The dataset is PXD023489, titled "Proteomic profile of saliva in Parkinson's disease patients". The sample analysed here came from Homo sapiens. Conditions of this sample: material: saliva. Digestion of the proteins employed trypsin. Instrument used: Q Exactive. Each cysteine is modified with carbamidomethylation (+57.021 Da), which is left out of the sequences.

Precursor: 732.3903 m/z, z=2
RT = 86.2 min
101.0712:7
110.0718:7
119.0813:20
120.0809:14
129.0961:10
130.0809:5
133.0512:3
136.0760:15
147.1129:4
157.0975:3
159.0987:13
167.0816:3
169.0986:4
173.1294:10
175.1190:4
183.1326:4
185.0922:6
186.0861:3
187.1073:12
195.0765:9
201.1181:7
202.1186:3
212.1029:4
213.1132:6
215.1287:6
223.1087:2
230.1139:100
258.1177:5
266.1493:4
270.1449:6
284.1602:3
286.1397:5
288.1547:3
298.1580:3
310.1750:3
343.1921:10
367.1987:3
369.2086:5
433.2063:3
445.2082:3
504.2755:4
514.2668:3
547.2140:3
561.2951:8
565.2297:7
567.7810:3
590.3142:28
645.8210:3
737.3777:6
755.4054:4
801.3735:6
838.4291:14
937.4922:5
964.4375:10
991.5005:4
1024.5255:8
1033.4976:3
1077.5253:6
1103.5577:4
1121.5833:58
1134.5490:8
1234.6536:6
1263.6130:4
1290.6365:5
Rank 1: TQIPSVTFPSASTK [99%]
Chemical formula: C65H106N16O22 | Theoretical neutral mass: 1462.7668 Da | Mass error: -0.5 ppm | Cleavages seen: 8 of 13 | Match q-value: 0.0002 | Protein's organism: Homo sapiens | Neutral mass: 1462.766 Da | Residues the ladder does not order: T1-Q2, P9-T13
Peak labels: [(147.1129, "y1+"), (590.3142, "y6+"), (737.3777, "y7+"), (838.4291, "y8+"), (937.4922, "y9+"), (1024.5255, "y10+"), (1121.5833, "y11+"), (561.2951, "y11++"), (1234.6536, "y12+"), (230.1139, "b2+"), (343.1921, "b3+"), (1103.5577, "y11-H2O+"), (212.1029, "b2-H2O+"), (202.1186, "a2+"), (157.0975, "internal-PS-CO"), (167.0816, "internal-PS-H2O"), (169.0986, "internal-SV-H2O"), (185.0922, "internal-PS"), (187.1073, "internal-SV"), (266.1493, "internal-PSV-H2O"), (270.1449, "internal-SVT-H2O"), (284.1602, "internal-PSV"), (288.1547, "internal-SVT"), (433.2063, "internal-TFPS"), (101.0712, "immonium Q"), (120.0809, "immonium F")]